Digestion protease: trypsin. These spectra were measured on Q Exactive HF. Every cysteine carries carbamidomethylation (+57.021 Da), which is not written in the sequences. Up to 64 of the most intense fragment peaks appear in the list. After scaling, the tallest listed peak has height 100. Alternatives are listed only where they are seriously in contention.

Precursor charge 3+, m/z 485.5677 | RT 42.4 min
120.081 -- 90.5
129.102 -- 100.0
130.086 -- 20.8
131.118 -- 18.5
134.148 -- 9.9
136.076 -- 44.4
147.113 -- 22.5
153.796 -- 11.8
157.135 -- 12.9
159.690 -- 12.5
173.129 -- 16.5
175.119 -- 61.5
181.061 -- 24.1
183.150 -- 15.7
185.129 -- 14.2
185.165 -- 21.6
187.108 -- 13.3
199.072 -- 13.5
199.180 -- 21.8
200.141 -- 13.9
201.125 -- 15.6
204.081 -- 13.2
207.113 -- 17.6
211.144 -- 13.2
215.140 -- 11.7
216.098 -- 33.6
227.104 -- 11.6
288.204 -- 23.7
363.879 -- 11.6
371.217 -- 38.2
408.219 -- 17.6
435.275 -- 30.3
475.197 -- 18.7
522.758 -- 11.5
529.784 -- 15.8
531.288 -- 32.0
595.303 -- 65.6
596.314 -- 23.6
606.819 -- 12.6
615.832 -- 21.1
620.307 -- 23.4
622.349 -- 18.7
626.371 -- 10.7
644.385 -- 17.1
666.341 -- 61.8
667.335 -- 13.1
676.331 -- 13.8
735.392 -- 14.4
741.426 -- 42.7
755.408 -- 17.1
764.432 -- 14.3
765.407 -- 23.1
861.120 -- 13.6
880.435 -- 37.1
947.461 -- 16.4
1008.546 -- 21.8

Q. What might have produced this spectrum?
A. SQCAKDVACFLR
Certainty: 0.99
Alternatives: none in contention

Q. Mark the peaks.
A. 120.08 imm(F); 175.12 y1; 199.07 b2-NH3; 216.10 b2; 288.20 y2; 435.28 y3; 475.20 internal CAKD; 531.29 y9-H2O^2; 595.30 y4; 620.31 y10^2; 666.34 y5; 765.41 y6; 880.44 y7; 1008.55 y8

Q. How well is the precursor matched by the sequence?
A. The expected m/z is 485.5675, making the error +0.5 ppm.

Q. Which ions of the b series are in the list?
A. b2.